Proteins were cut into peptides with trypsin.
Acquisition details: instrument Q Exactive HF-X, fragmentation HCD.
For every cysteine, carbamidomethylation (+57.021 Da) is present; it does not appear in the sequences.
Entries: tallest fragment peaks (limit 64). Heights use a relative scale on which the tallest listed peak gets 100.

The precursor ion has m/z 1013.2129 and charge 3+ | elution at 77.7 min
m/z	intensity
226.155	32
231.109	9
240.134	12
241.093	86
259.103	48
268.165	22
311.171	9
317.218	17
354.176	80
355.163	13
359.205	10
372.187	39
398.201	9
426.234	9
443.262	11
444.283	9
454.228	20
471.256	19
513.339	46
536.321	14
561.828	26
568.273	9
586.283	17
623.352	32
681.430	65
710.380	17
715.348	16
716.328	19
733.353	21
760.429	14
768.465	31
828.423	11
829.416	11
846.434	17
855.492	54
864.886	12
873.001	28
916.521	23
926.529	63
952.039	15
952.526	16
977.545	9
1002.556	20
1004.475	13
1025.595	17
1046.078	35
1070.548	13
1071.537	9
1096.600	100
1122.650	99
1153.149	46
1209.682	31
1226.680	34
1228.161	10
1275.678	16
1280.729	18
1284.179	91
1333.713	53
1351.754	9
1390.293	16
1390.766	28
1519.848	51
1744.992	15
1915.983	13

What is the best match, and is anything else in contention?
1. NGSLVDFITSTASPKPAAASPVASSPAPVAVK, probability 99%

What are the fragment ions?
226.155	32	int(PK)
231.109	9	a3
240.134	12	int(PAA)
241.093	86	b3-18
259.103	48	b3
268.165	22	int(PVA)
311.171	9	int(PAAA)
317.218	17	y3
354.176	80	b4-18
355.163	13	b4-17
359.205	10	unknown
372.187	39	b4
398.201	9	int(PAAAS)
426.234	9	unknown
443.262	11	a5
444.283	9	unknown
454.228	20	b5-17
471.256	19	b5
513.339	46	y5
536.321	14	int(PKPAAA)
561.828	26	y12(2+)
568.273	9	b6-18
586.283	17	b6
623.352	32	unknown
681.430	65	y7
710.380	17	unknown
715.348	16	b7-18
716.328	19	b7-17
733.353	21	b7
760.429	14	y17(2+)
768.465	31	y8
828.423	11	b8-18
829.416	11	b8-17
846.434	17	b8
855.492	54	y9
864.886	12	unknown
873.001	28	y19(2+)
916.521	23	y20(2+)
926.529	63	y10
952.039	15	y21(2+)
952.526	16	unknown
977.545	9	unknown
1002.556	20	y22(2+)
1004.475	13	unknown
1025.595	17	y11
1046.078	35	y23(2+)
1070.548	13	unknown
1071.537	9	unknown
1096.600	100	y24(2+)
1122.650	99	y12
1153.149	46	y25(2+)
1209.682	31	y13
1226.680	34	y26(2+)
1228.161	10	unknown
1275.678	16	y27-17(2+)
1280.729	18	y14
1284.179	91	y27(2+)
1333.713	53	y28(2+)
1351.754	9	y15
1390.293	16	unknown
1390.766	28	unknown
1519.848	51	y17
1744.992	15	y19
1915.983	13	b20